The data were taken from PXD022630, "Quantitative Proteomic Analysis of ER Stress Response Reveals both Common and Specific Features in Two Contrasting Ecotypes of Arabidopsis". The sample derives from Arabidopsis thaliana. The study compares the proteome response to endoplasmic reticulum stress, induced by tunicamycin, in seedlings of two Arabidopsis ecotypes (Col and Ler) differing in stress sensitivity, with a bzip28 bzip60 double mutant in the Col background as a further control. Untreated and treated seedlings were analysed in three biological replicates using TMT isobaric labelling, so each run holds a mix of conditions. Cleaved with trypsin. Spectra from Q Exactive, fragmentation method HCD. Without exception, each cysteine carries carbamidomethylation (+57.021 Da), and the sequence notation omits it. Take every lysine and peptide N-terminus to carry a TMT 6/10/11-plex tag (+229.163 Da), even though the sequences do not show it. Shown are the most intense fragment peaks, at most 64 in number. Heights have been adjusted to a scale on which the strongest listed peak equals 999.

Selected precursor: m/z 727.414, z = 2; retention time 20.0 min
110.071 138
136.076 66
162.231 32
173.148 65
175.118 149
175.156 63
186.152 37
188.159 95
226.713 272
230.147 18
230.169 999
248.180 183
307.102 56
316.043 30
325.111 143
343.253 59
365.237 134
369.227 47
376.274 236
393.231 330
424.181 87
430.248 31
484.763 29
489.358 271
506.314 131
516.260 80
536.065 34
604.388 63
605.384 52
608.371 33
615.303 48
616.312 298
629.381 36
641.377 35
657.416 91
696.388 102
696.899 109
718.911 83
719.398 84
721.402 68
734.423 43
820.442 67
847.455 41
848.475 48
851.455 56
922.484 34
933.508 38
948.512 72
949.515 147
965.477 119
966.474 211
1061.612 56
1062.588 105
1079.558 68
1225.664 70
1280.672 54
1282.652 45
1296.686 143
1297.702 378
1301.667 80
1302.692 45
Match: YITNEDLK (almost certain)
Formula: C60[13C]8H110N12[15N]2O20
Source protein: Delta(8)-fatty-acid desaturase 1 (SLD1, Q9ZRP7)
Measured neutral mass: 1452.813 Da
Order taken from the database: none
Fragment assignments:
376.274 → y1
489.358 → y2
604.388 → y3
847.455 → y5
948.512 → y6
1061.612 → y7
393.231 → b1
506.314 → b2
721.402 → b4
965.477 → b6
365.237 → a1
718.911 → parent-NH3²⁺
136.076 → imm(Y)
230.169 → cleaved tag